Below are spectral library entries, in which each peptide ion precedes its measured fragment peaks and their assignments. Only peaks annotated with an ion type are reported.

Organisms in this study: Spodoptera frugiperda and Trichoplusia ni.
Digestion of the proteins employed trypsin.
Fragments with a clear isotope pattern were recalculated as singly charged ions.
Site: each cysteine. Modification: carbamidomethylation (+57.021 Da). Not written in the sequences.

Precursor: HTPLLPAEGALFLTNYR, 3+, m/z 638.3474
> (120.08 15) "imm F"
> (158.09 1) "y1-NH3"
> (169.10 6) "int. PA"
> (175.12 6) "y1"
> (211.15 1) "int. PL"
> (233.16 8) "int. LF-CO"
> (239.11 14) "b2"
> (261.16 5) "int. LF"
> (298.14 13) "int. PAE"
> (338.18 2) "y2"
> (355.16 13) "int. PAEG"
> (365.72 5) "b7^2"
> (426.20 5) "int. PAEGA"
> (449.25 2) "b4"
> (449.74 2) "b9-H2O^2"
> (452.22 8) "y3"
> (494.27 6) "b10^2"
> (534.34 2) "a5"
> (544.33 21) "b5-H2O"
> (553.27 48) "y4"
> (562.34 54) "b5"
> (659.39 9) "b6"
> (666.36 57) "y5"
> (712.41 2) "b7-H2O"
> (730.42 10) "b7"
> (796.40 2) "y6-NH3"
> (813.43 100) "y6"
> (859.47 10) "b8"
> (916.49 46) "b9"
> (926.51 38) "y7"
> (969.52 5) "b10-H2O"
> (987.53 53) "b10"
> (997.56 3) "y8"
> (1054.57 21) "y9"
> (1183.61 10) "y10"
> (1254.65 2) "y11"
> (1351.69 2) "y12"
Certainty: confident, 99%

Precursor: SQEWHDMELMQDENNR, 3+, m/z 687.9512
> (175.12 14) "y1"
> (216.10 9) "b2"
> (345.14 6) "b3"
> (403.20 8) "y3"
> (532.25 29) "y4"
> (647.28 82) "y5"
> (757.33 17) "y6-H2O"
> (758.30 29) "y6-NH3"
> (775.33 96) "y6"
> (783.31 19) "b6"
> (906.38 59) "y7"
> (914.35 13) "b7"
> (1043.39 100) "b8"
> (1156.47 52) "b9"
Certainty: confident, 99%